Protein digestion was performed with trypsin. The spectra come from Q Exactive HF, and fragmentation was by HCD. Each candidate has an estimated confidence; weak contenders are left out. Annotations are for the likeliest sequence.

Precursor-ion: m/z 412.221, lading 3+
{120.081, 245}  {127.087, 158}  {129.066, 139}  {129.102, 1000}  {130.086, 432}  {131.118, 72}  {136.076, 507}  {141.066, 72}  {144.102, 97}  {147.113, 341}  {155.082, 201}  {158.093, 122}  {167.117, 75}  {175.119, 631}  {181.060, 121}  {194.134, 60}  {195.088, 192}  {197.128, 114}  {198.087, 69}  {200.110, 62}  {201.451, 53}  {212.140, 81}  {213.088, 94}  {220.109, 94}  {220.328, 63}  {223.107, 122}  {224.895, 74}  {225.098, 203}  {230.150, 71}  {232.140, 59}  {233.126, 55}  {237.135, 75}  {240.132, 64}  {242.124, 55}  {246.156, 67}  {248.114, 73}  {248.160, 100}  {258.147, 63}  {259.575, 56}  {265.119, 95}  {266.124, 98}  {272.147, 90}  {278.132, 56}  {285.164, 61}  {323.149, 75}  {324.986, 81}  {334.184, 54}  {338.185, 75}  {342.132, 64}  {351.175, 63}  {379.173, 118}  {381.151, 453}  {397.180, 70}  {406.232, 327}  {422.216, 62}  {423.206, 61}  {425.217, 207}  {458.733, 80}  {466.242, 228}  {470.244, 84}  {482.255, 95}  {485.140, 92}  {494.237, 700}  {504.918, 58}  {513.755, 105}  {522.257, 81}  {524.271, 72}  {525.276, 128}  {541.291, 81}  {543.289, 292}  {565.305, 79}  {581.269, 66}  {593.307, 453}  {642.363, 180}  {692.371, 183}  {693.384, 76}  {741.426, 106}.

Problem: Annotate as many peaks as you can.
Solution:
129.102,y1-H2O
494.237,b5
593.307,b6
381.151,b4
130.086,y1-NH3
147.113,y1
406.232,y4
543.289,y5
466.242,a5
195.088,b2
692.371,b7
642.363,y6
525.276,y5-H2O
741.426,y7
248.160,y2
266.124,b3
272.147,y5^2
458.733,b9^2
248.114,b3-H2O
230.150,y2-H2O
397.180,internal HSAT

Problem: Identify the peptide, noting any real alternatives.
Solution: {"HGADIVVHSATK": "99%"}

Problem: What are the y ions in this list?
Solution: y1, y2, y4, y5, y6 and y7.

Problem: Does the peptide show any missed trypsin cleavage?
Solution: Missed sites: 0.

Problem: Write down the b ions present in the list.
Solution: b2, b3, b4, b5, b6, b7 and b9.

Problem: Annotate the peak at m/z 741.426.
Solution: m/z 741.426, ion y7, the last 7 residues (VVHSATK), charge 1+.